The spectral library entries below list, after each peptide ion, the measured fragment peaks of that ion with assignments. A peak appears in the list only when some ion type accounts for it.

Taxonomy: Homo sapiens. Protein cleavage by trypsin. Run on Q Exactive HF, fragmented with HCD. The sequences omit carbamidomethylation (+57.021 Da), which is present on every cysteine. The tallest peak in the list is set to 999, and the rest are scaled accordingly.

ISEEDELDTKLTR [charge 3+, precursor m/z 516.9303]
102.055	655	immonium E
173.128	806	a2+
175.119	999	y1+
183.113	236	b2-H2O+
201.124	688	b2+
276.165	291	y2+
389.250	361	y3+
536.780	216	y9-H2O++
545.791	335	y9++
546.295	357	y9++ 13C
601.307	267	y10-H2O++
610.311	411	y10++
618.399	519	y5+
674.829	262	y11++
715.401	234	y6-H2O+
718.348	665	y12++
733.421	620	y6+
846.509	447	y7+
975.545	331	y8+
1090.573	461	y9+
Reliability: almost certain, 99%

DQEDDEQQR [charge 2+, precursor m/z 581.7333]
101.071	181	immonium Q
102.056	148	immonium E
112.087	227	immonium R-NH3
158.093	272	y1-NH3+
175.119	999	y1+
227.067	245	b2-NH3+
244.093	406	b2+
303.178	196	y2+
431.238	143	y3+
560.275	273	y4+
675.305	201	y5+
790.334	396	y6+
919.374	601	y7+
Reliability: almost certain, 99%